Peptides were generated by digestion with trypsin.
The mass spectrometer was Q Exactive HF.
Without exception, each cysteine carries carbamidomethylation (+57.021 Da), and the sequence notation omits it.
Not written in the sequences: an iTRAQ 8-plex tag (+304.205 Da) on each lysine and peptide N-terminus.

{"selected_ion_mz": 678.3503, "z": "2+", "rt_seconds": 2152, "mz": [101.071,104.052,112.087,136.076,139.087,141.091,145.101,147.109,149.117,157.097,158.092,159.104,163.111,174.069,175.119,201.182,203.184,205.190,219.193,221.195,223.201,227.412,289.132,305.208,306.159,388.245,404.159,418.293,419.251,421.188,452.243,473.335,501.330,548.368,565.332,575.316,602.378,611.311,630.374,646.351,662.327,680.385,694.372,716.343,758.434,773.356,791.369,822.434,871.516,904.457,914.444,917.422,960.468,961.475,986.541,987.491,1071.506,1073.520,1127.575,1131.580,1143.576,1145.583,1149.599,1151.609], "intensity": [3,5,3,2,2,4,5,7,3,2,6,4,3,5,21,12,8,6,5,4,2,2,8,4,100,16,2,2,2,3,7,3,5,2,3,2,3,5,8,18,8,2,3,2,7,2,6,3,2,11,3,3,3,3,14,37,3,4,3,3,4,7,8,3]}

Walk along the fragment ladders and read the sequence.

A precursor at m/z 678.3503 with charge 2+ means a neutral mass of 1354.686 Da.

Here is the y series, read from the C-terminus and starting from water plus a proton (19.018):
y1 175.119: +156.101 = R
y2 306.159: +131.040 = M
y3 421.188: +115.029 = D
y5 662.327: +241.139 = a gap (could be L/I + Q, in either order)
y6 791.369: +129.042 = E
y7 904.457: +113.088 = L/I
The last y ion falls 451.24 short of MH+, which corresponds to M(+15.99) with the terminal +304.21

b ladder, starting at 1.007 for a proton, read from the N-terminus:
b1 452.243: +451.236 = M(+15.99) with the terminal +304.21
b2 565.332: +113.089 = L/I
b3 694.372: +129.040 = E
b4 822.434: +128.062 = Q

From b 822.434, y 421.188 and the neutral mass: 113.08 = L/I

Match = M(+15.99)LEQLDMR, mass (calc.) = 1354.689 Da. Telling L from I takes more than these masses.

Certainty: 99%
Assignments:
| m/z | ion |
|---|---|
| 175.119 | y1 |
| 306.159 | y2 |
| 421.188 | y3 |
| 662.327 | y5 |
| 791.369 | y6 |
| 904.457 | y7 |
| 452.243 | b1 |
| 565.332 | b2 |
| 694.372 | b3 |
| 822.434 | b4 |
| 158.092 | y1-NH3 |
| 289.132 | y2-NH3 |
| 404.159 | y3-NH3 |
| 773.356 | y6-H2O |
| 501.330 | b2-CH4SO |
| 630.374 | b3-CH4SO |
| 758.434 | b4-CH4SO |
| 871.516 | b5-CH4SO |
| 986.541 | b6-CH4SO |
| 646.351 | precursor-CH4SO++ |
| 101.071 | imm Q |
| 104.052 | imm M |
| 112.087 | imm R-NH3 |